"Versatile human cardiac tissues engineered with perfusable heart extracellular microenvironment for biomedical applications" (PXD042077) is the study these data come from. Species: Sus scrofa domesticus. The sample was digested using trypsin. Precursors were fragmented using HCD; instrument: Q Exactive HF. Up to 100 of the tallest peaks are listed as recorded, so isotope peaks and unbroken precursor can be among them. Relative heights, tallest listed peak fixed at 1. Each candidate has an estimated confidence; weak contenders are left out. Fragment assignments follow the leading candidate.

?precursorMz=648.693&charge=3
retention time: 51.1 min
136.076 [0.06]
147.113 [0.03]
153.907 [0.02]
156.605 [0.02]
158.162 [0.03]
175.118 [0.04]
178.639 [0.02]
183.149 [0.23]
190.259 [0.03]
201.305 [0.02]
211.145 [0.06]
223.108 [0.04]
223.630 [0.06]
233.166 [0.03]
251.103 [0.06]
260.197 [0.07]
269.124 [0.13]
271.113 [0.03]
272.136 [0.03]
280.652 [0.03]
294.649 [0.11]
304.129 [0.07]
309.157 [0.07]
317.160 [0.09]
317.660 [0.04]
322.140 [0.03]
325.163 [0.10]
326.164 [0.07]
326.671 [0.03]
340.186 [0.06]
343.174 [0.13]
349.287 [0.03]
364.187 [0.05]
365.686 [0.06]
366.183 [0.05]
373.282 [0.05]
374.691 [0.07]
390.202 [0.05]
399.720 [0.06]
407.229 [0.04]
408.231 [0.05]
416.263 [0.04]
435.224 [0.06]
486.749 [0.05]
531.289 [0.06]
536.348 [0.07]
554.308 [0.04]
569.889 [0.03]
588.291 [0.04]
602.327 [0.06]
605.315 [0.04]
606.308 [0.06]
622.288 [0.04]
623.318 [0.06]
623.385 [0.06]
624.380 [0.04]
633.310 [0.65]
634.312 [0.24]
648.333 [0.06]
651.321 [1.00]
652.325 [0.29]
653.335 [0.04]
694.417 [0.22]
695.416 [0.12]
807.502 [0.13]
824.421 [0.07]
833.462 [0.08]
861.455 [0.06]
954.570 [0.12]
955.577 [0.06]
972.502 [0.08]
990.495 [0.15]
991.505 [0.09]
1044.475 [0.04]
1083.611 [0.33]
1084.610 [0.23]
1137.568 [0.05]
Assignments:
- y1 +K, 147.113
- y2 +L, 260.197
- y3 +L, 373.282
- y4 +Y, 536.348
- y5 +S, 623.385
- y6 +A, 694.417
- y7 +L, 807.502
- y8 +F, 954.570
- y9 +E, 1083.611
- b2 +[Carbamidomethyl]-ER, 343.174
- b5 +PPN, 651.321
- b6^2 +P, 374.691
- b7 +I, 861.455
- b8 +E, 990.495
- b9 +F, 1137.568
- b2-18, 325.163
- b5-18, 633.310
- b5-18^2, 317.160
- b6-18^2, 365.686
- b6-17^2, 366.183
- b8-18, 972.502
- b8-18^2, 486.749
- a7, 833.462
- internal PI-28, 183.149
- internal PI, 211.145
- internal SY-28, 223.108
- internal SY, 251.103
- internal ASY-18, 304.129
- internal PPN, 309.157
- internal ASY, 322.140
- internal PIE, 340.186
- internal SYL, 364.187
- internal IEF, 390.202
- internal LASY, 435.224
- internal PPNPIE, 648.333
- imm(Y), 136.076
- b5-18^2 isotope, 317.660
- b5-18 isotope, 634.312
- b5 isotope, 652.325
- y6 isotope, 695.416
- y8 isotope, 955.577
- b8 isotope, 991.505
- y9 isotope, 1084.610
Best hit: [Carbamidomethyl]-ERPPNPIEFLASYLLK
Match confidence: 75%
Observed mass: 1943.057 Da